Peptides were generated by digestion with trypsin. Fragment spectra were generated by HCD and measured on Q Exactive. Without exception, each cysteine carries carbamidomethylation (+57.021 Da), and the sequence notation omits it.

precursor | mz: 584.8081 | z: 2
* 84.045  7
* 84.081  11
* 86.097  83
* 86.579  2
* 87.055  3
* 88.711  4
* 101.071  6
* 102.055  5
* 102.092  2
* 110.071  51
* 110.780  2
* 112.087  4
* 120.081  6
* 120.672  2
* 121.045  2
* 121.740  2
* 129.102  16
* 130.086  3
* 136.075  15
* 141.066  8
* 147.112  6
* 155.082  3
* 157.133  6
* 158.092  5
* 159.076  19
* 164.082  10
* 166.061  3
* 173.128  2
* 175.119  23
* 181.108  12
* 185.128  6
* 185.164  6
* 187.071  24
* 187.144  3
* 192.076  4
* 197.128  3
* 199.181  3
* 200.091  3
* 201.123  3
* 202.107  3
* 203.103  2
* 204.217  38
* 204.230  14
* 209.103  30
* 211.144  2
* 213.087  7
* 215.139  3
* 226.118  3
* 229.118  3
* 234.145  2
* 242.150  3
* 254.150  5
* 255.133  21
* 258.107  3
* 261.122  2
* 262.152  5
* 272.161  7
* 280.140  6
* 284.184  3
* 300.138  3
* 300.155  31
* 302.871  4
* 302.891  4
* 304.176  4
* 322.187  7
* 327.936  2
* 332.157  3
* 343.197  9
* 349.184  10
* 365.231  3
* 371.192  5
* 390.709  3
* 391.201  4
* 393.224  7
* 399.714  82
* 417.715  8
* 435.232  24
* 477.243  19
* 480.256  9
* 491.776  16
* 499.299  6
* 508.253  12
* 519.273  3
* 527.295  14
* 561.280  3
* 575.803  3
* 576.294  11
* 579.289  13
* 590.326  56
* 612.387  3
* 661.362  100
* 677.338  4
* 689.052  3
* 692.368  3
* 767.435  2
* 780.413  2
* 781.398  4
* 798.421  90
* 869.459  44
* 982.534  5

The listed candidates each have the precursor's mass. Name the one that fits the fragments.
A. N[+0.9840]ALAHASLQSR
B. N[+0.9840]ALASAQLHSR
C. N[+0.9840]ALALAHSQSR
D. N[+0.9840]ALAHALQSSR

Option D: N[+0.9840]ALAHALQSSR.

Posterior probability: 99%
Ions assigned:
mz,ion
84.05,imm. Q-NH3
86.10,imm. L/I
101.07,imm. Q
110.07,imm. H
112.09,imm. R-NH3
157.13,internal AL-CO
158.09,y1-NH3+
159.08,a2+
175.12,y1+
181.11,internal AH-CO
185.13,internal AL
187.07,b2+
209.10,internal AH
242.15,internal LQ
262.15,y2+
272.16,a3+
280.14,internal AHA
300.16,b3+
322.19,internal LAH
332.16,y3-NH3+
343.20,a4+
349.18,y3+
371.19,b4+
390.71,y7-H2O++
391.20,y7-NH3++
393.22,internal ALAH
399.71,y7++
435.23,y8++
477.24,y4+
480.26,a5+
491.78,y9++
508.25,b5+
527.30,y10++
561.28,b6-H2O+
575.80,precursor-H2O++
576.29,precursor-NH3++
579.29,b6+
590.33,y5+
661.36,y6+
692.37,b7+
780.41,y7-H2O+
781.40,y7-NH3+
798.42,y7+
869.46,y8+
982.53,y9+